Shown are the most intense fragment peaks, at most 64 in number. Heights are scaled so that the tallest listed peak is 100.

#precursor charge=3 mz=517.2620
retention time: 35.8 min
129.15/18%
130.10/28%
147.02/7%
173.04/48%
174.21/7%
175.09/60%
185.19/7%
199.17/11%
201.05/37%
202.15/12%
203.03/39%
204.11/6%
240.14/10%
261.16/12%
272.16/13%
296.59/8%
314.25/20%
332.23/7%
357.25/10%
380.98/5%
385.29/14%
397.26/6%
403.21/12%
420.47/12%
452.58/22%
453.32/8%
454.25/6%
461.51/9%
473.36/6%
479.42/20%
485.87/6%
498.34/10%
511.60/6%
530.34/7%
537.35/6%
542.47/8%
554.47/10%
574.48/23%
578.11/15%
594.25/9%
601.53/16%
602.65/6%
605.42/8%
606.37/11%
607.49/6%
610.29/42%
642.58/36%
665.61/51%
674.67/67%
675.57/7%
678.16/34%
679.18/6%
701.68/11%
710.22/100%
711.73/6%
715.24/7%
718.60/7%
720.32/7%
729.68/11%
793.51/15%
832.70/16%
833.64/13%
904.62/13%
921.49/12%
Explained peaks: [(261.16, "y3"), (479.42, "y5"), (594.25, "y6"), (793.51, "y8"), (397.26, "y8++"), (921.49, "y9"), (461.51, "y9++"), (574.48, "y11++"), (610.29, "y12++"), (674.67, "y13++"), (710.22, "y14++"), (203.03, "b2"), (332.23, "b3"), (403.21, "b4"), (129.15, "y1-H2O"), (130.10, "y1-NH3"), (185.19, "b2-H2O"), (314.25, "b3-H2O"), (385.29, "b4-H2O"), (498.34, "b5-H2O"), (175.09, "a2"), (511.60, "precursor-H2O+++")]
Ranking:
1) MAEALIQKADAM(+15.99)GGK (99%)
Mods: oxidation on M12
Molecular formula: C64H112N18O22S2
Error: +0.1 ppm
Explained intensity: 49%
Bonds covered: 9 of 14
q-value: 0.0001
Residues whose order the peaks leave open: K8-A9, A11-M12, G13-K15

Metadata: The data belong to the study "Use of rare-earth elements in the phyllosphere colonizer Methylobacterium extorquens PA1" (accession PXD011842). This one is from Methylorubrum extorquens PA1. Sample details: strain: PA1; material: bacterial cells. The digesting enzyme was trypsin. Instrument = Orbitrap Fusion; fragmentation = HCD. Fragments were measured at unit resolution, so match them within 0.5 m/z.